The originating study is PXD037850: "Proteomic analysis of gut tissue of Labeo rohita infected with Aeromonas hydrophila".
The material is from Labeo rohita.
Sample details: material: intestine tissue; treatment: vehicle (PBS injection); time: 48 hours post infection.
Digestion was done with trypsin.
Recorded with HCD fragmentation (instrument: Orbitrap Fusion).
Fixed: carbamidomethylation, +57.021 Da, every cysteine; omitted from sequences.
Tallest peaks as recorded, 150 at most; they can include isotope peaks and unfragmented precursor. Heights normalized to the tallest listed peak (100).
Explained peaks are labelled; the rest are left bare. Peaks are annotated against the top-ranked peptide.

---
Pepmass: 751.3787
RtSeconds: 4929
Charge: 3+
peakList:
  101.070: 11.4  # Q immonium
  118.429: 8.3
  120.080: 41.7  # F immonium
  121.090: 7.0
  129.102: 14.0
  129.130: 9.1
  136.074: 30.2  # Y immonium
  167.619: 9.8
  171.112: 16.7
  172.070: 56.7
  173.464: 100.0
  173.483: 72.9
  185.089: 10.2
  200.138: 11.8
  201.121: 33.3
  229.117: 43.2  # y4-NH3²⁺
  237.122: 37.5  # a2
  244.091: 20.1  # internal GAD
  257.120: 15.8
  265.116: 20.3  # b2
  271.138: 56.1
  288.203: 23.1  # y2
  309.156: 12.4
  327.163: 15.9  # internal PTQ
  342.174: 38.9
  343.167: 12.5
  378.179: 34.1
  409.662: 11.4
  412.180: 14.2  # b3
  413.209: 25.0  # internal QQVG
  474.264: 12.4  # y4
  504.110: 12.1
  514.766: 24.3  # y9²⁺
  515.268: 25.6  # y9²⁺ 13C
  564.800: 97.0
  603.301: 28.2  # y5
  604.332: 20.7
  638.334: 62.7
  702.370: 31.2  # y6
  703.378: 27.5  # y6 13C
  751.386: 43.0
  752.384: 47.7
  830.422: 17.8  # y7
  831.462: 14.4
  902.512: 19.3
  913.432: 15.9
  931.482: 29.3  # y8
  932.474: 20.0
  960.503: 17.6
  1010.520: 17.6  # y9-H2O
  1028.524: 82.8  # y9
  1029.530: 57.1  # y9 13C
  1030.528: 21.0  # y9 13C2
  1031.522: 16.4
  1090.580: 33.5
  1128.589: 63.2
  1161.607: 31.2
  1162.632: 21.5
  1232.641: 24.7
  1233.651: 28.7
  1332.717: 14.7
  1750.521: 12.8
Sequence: TYFTQQVGADLPTQVEGELR [90%]
Modifications: none; Elemental formula: C99H154N26O34; Calculated monoisotopic mass: 2251.1121 Da; Error: +1.0 ppm; Explained intensity: 36%; Backbone bonds with an ion: 9 of 19